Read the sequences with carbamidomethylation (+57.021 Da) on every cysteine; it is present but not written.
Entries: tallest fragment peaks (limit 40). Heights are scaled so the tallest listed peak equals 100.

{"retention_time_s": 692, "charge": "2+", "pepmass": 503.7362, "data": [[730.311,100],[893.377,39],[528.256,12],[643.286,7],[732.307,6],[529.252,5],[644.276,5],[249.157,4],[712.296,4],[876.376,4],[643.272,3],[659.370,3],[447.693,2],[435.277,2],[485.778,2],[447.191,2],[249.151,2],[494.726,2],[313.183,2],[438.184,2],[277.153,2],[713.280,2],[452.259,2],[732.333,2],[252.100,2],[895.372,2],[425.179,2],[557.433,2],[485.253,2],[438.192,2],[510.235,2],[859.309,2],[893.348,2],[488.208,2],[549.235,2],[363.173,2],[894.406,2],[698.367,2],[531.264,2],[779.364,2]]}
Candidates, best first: {"IYSDSEHR": "high, 95%"}
PTMs: none
Molecular formula: C42H63N13O16
Theoretical neutral mass: 1005.4516 Da
Precursor error: +6.2 ppm
Explained intensity: 74%
Bonds covered: 4 of 7
Taxon: Candidatus Lokiarchaeum
Stretches of unproven order: S5-R8
Ion assignments: 730.311 = y6 | 893.377 = y7 | 528.256 = y4 | 643.286 = y5 | 249.157 = a2 | 712.296 = y6-H2O | 447.693 = y7++ 13C | 447.191 = y7++ | 494.726 = parent-H2O++ | 438.184 = y7-H2O++ | 277.153 = b2 | 713.280 = y6-NH3 | 510.235 = y4-H2O

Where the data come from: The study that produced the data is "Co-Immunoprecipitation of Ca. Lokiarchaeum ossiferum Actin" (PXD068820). The sample comes from Candidatus Lokiarchaeum ossiferum. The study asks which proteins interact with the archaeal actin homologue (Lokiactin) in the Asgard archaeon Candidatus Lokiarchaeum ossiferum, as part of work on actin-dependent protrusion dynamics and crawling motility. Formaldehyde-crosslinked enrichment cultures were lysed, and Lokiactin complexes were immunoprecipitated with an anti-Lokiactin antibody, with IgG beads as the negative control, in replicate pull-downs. Mild formaldehyde crosslinking, detergent lysis, anti-Lokiactin or IgG magnetic-bead IP; on-bead LysC/trypsin digestion, C18 StageTips; nanoLC (Aurora C18, 60 min gradient) on timsTOF HT in DDA-PASEF mode; FragPipe label-free quantification. Protease: trypsin. Instrument = timsTOF HT.